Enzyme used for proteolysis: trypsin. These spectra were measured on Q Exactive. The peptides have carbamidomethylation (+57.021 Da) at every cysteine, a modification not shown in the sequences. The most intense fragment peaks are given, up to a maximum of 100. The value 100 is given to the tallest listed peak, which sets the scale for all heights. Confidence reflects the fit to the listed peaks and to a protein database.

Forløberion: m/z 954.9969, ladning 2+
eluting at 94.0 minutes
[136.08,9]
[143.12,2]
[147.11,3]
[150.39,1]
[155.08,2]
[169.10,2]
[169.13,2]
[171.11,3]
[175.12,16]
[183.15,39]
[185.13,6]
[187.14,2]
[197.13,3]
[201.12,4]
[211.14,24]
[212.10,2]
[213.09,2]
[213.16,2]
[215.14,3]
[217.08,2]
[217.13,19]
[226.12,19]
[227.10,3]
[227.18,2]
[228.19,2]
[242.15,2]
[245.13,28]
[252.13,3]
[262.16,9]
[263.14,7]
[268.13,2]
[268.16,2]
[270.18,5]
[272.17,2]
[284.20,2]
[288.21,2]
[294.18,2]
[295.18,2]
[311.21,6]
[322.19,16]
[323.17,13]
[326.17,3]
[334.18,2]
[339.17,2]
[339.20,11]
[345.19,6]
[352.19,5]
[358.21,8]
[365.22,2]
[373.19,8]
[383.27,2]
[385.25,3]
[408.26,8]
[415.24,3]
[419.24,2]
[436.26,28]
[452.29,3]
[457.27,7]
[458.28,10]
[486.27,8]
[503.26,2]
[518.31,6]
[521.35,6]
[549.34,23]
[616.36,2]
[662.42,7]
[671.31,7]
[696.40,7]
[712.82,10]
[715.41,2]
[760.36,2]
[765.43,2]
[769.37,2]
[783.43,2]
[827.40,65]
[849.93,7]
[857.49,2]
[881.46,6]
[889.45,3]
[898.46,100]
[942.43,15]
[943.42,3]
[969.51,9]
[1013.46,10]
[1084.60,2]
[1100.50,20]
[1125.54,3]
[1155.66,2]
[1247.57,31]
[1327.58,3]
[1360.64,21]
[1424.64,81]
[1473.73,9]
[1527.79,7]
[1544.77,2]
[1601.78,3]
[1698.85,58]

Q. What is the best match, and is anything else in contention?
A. IPPGAILFSADGVGYEFR [secure]

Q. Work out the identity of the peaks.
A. y1 = 175.12 | y2 = 322.19 | y5 = 671.31 | y7 = 827.40 | y8 = 942.43 | y9 = 1013.46 | y10 = 1100.50 | y11 = 1247.57 | y12 = 1360.64 | y13 = 1473.73 | y14 = 1544.77 | y16 = 1698.85 | y16++ = 849.93 | y17++ = 898.46 | b2 = 211.14 | b4 = 365.22 | b5 = 436.26 | b6 = 549.34 | b7 = 662.42 | y17-H2O++ = 889.45 | a2 = 183.15 | a5 = 408.26 | a6 = 521.35 | internal-PG = 155.08 | internal-AI = 185.13 | internal-IL = 227.18 | internal-GAI = 242.15 | internal-PPG = 252.13 | internal-PPGA = 323.17 | internal-PGAI = 339.20 | internal-PGAIL = 452.29 | Y immonium = 136.08
Looks chimeric with: GAPFLPSDEDTFDVMLR (2+), giving b3 = 226.12 | y2 = 288.21 | b4 = 373.19 | y3 = 419.24 | b5 = 486.27 | y4 = 518.31 | y7 = 881.46 | y11 = 1327.58 | y12 = 1424.64